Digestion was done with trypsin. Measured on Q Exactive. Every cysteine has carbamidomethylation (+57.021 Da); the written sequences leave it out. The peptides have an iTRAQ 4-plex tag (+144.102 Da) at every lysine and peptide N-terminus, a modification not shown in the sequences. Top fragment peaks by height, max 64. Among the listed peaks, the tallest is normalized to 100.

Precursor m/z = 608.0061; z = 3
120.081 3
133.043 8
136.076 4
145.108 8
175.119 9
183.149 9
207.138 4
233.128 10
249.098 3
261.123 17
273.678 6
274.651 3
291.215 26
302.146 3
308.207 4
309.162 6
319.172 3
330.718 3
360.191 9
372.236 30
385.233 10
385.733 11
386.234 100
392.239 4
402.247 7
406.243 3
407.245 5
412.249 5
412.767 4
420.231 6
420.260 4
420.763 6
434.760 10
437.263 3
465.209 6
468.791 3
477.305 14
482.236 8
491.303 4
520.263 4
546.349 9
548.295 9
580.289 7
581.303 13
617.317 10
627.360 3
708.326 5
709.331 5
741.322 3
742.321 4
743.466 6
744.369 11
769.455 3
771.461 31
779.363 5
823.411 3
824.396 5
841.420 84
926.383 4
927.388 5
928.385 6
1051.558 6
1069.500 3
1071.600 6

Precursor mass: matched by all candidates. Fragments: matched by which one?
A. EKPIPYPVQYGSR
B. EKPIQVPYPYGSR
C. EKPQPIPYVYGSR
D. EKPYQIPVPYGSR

C

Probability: 0.99
Explained peaks: Y immonium = 136.076, cleaved tag = 145.108, y1 = 175.119, internal PY-28 = 233.128, internal PY = 261.123, b2^2 = 273.678, y3-17 = 302.146, y3 = 319.172, internal PYV = 360.191, b4^2 = 386.234, b5^2 = 434.760, y4-17 = 465.209, y4 = 482.236, b6^2 = 491.303, b2 = 546.349, y5 = 581.303, a4 = 743.466, y6 = 744.369, b4 = 771.461, y7-18 = 823.411, y7-17 = 824.396, y7 = 841.420, y9 = 1051.558